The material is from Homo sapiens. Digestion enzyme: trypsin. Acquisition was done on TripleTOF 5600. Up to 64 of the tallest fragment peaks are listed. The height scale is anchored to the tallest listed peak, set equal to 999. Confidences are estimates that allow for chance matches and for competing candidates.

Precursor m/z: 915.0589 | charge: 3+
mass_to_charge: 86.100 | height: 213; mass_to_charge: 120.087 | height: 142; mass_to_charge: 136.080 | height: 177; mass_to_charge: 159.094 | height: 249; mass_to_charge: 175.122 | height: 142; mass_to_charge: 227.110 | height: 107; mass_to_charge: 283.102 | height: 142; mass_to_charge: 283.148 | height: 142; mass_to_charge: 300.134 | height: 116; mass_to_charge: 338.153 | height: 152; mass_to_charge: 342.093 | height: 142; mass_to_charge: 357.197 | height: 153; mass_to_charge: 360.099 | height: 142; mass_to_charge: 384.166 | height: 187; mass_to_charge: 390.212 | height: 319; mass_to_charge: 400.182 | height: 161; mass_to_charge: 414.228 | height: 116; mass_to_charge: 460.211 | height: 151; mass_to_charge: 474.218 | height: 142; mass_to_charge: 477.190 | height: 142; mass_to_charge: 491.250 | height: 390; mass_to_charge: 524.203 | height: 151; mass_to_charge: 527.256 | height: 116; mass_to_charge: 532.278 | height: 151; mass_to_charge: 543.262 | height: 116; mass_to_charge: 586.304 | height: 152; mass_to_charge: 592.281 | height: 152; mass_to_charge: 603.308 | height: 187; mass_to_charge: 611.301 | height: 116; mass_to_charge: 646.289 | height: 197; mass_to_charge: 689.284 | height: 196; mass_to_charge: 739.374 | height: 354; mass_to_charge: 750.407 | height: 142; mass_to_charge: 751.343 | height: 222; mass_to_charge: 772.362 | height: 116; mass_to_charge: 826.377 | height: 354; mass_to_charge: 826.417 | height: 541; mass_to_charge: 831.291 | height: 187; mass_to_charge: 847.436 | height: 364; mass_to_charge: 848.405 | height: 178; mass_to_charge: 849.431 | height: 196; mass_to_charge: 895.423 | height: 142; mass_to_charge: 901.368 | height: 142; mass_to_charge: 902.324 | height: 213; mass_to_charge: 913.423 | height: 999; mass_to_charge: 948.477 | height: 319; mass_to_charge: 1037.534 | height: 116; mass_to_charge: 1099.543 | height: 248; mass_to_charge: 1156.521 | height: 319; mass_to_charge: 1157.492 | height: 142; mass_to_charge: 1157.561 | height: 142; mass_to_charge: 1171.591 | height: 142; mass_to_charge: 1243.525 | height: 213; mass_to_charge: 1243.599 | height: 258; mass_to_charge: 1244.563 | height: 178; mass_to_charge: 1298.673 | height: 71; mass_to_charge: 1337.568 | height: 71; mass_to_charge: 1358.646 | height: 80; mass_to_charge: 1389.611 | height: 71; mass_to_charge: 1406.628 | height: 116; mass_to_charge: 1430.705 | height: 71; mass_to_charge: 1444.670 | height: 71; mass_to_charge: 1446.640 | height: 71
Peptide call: EDDFLNNAMSSLYSGWSSFTTGASR
Reliability: 90%
Theoretical neutral mass: 2742.1868 Da
Error: -11.6 ppm
Explained intensity: 36%
Cleavages seen: 9 of 24
From protein: ADP-ribosylation factor GTPase-activating protein 1 (ARFGAP1, Q8N6T3)
Taxon: Homo sapiens
Precursor neutral mass: 2742.155 Da
Order taken from the database: E1-D3, F4-L12, Y13-S14, G15-W16, F19-T20, G22-S24
Peak annotations: 159.094 = imm. W; 175.122 = y1; 342.093 = b3-H2O; 360.099 = b3; 390.212 = y4; 491.250 = y5; 739.374 = y7; 751.343 = y14-H2O++; 826.417 = y8; 895.423 = y9-H2O; 901.368 = b8-H2O; 913.423 = y9; 1156.521 = y11; 1337.568 = b12; 1389.611 = y13-NH3; 1406.628 = y13